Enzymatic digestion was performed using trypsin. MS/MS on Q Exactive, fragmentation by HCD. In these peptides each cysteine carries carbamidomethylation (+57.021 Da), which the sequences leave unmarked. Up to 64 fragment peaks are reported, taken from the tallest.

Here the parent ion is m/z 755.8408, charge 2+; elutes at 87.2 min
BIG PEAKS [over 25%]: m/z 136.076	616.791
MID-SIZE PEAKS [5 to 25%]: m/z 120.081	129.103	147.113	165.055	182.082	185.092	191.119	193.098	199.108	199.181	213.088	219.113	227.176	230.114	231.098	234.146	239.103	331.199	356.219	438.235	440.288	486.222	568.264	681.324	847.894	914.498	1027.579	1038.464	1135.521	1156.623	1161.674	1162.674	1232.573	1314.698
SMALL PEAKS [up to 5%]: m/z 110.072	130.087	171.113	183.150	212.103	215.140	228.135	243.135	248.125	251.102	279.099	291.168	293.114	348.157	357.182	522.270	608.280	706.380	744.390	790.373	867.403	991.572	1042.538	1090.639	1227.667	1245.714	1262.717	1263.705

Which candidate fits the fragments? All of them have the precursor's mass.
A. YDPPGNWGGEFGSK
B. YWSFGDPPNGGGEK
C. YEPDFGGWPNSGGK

Final answer: A, YDPPGNWGGEFGSK.

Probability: 99%
Fragment matches: [(147.113, "y1+"), (234.146, "y2+"), (291.168, "y3+"), (438.235, "y4+"), (681.324, "y7+"), (867.403, "y8+"), (1038.464, "y10+"), (1135.521, "y11+"), (568.264, "y11++"), (1232.573, "y12+"), (616.791, "y12++"), (279.099, "b2+"), (129.103, "y1-H2O+"), (130.087, "y1-NH3+"), (608.280, "y12-NH3++"), (251.102, "a2+"), (348.157, "a3+"), (185.092, "internal DP-CO"), (213.088, "internal DP"), (120.081, "F immonium"), (136.076, "Y immonium")]